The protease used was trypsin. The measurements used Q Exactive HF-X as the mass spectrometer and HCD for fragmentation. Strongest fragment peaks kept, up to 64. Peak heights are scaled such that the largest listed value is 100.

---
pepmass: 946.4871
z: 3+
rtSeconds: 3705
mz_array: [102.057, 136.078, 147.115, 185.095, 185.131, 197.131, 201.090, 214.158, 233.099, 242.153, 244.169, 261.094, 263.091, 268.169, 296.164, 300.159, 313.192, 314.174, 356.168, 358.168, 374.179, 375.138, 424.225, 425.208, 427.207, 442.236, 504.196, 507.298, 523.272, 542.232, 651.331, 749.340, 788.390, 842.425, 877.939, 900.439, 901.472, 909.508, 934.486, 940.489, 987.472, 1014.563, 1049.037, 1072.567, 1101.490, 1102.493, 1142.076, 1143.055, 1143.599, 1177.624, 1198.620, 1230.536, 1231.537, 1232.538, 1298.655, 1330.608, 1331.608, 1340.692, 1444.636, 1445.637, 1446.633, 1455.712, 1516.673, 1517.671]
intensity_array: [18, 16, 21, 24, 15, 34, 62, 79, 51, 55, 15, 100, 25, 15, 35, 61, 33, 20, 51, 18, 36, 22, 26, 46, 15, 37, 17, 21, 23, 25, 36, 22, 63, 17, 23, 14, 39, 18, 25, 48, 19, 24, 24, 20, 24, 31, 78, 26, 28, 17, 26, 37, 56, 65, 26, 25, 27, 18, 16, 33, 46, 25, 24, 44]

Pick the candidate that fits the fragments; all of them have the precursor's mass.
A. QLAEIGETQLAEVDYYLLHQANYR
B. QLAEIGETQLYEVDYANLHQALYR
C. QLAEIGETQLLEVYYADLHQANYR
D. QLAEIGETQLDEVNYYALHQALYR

QLAEIGETQLAEVDYYLLHQANYR (A).

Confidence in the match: almost certain
What each peak is: 523.272 -> y4; 651.331 -> y5 +Q; 788.390 -> y6 +H; 901.472 -> y7 +L; 1014.563 -> y8 +L; 1177.624 -> y9 +Y; 1340.692 -> y10 +Y; 1455.712 -> y11 +D; 877.939 -> y14 2+ +AEV; 934.486 -> y15 2+ +L; 1049.037 -> y17 2+ +TQ; 1142.076 -> y19 2+ +GE; 1198.620 -> y20 2+ +I; 842.425 -> y21 3+ +E; 1298.655 -> y22 2+ +A; 242.153 -> b2 +QL; 313.192 -> b3 +A; 442.236 -> b4 +E; 296.164 -> b3-NH3; 424.225 -> b4-H2O; 425.208 -> b4-NH3; 214.158 -> a2; 940.489 -> p-H2O 3+; 185.131 -> internal-LA; 201.090 -> internal-AE; 300.159 -> internal-EIG; 314.174 -> internal-LAE; 102.057 -> imm. E; 136.078 -> imm. Y